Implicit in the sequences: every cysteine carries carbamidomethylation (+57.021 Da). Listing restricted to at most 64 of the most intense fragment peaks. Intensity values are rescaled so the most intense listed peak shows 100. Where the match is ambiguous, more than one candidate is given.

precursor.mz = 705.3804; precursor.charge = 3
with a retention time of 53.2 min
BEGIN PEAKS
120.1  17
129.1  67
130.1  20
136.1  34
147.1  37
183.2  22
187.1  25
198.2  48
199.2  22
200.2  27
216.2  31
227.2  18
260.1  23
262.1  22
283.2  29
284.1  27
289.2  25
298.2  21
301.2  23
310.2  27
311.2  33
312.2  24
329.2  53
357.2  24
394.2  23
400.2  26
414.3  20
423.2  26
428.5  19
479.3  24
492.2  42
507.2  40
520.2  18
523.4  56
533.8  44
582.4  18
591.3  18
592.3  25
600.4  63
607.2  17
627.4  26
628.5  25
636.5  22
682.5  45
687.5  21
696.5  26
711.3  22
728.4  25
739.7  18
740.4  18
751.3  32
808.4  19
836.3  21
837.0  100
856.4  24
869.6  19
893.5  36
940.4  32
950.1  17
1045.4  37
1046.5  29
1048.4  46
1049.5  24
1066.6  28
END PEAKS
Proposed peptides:
#1 GSALLGHDPAEPLKQPVDAAK, probability 99%
Modifications: none | Elemental formula: C93H152N26O30 | Calculated monoisotopic mass: 2113.1168 Da | Share of listed intensity explained: 45% | Bond coverage: 13 of 20 | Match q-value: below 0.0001
Annotated peaks: [(147.1, "y1"), (289.2, "y3"), (600.4, "y6"), (728.4, "y7"), (856.4, "y8"), (1066.6, "y10"), (533.8, "y10^2+"), (423.2, "y12^3+"), (682.5, "y13^2+"), (808.4, "y15^2+"), (837.0, "y16^2+"), (893.5, "y17^2+"), (950.1, "y18^2+"), (216.2, "b3"), (329.2, "b4"), (636.5, "b7"), (751.3, "b8"), (1048.4, "b11"), (129.1, "y1-H2O"), (200.2, "y2-H2O"), (311.2, "b4-H2O"), (414.3, "a5"), (1049.5, "b11 M+1")]

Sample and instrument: The sample material stems from Salmonella phage SPN3US. Recorded for this sample: material: cells; medium: M9CA medium with glucose. Protein digestion was performed with trypsin. The experiment used Orbitrap Fusion Lumos as its mass spectrometer. The fragment scans are low resolution (about ±0.5 m/z).